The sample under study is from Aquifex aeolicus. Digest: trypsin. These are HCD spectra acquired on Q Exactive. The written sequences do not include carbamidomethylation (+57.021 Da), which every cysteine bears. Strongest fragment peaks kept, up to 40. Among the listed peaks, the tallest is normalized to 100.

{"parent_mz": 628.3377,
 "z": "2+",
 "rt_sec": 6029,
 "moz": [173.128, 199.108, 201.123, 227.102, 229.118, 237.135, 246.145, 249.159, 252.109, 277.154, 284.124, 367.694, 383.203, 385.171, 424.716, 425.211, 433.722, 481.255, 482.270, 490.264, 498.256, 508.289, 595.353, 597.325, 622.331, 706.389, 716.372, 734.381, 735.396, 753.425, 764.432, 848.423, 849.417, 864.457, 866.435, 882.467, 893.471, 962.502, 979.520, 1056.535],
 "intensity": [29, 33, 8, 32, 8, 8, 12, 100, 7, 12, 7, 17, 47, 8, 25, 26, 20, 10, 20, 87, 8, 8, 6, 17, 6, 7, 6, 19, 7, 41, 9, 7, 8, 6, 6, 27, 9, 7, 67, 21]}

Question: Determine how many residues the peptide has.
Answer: It contains 11 residues.

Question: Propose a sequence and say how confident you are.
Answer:
1) YIPEGTIVHNI, probability 99%

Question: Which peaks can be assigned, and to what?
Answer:
  249.159 a2+
  490.264 y9++
  979.520 y9+
  383.203 y3+
  753.425 y7+
  199.108 int(PE-CO)
  227.102 int(PE)
  882.467 y8+
  482.270 y4+
  597.325 int(PEGTIV)
  246.145 y2+
  277.154 b2+
  481.255 y9-H2O++
  229.118 y2-NH3+
  498.256 int(PEGTI)
  237.135 int(VH)
  385.171 int(PEGT)
  284.124 int(PEG)
  252.109 int(HN)
  962.502 y9-NH3+
  864.457 y8-H2O+
  595.353 y5+

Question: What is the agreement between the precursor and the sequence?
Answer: Since the calculated m/z is 628.3377, the error works out to 0.0 ppm.

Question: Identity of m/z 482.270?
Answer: mz=482.270; ion=y4+; description=the last 4 residues (VHNI), charge 1+

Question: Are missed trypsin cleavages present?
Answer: None present.

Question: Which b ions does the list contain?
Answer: b2.